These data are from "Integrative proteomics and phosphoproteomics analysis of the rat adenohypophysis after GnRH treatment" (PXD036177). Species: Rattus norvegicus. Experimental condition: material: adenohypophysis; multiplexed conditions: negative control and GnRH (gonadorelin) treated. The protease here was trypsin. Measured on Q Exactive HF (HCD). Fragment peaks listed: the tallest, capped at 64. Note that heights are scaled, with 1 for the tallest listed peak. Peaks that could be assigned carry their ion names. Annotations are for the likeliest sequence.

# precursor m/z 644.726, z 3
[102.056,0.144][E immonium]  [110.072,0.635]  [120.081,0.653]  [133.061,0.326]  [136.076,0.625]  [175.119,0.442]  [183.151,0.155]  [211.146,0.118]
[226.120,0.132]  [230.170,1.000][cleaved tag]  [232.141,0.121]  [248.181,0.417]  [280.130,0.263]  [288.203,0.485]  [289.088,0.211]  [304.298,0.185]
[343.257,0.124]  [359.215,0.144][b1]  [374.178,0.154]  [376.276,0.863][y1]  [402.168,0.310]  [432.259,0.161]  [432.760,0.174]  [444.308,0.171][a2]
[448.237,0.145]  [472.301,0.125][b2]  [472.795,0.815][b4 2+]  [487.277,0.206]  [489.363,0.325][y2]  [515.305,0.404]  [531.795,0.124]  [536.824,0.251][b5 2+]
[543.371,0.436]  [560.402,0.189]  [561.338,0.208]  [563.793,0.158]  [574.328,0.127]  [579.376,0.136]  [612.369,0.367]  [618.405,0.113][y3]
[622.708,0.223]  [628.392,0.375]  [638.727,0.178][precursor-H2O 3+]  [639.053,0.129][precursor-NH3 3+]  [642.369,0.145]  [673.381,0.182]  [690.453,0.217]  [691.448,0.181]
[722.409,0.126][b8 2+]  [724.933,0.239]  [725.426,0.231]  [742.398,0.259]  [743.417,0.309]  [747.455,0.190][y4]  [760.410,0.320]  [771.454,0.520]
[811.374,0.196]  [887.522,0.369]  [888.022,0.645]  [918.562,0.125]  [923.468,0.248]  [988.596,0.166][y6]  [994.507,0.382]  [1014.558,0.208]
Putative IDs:
1) (tmt)-ELK(tmt)DQIEELK(tmt) | confident
PTMs: a TMT 6/10/11-plex tag on the N-terminus, a TMT 6/10/11-plex tag on K3 and a TMT 6/10/11-plex tag on K10; Molecular formula: C78[13C]12H153N16[15N]3O26; Calculated mass: 1931.1548 Da; Intensity explained: 26%; Cleavages seen: 8 of 9; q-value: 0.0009; Measured neutral mass: 1931.156 Da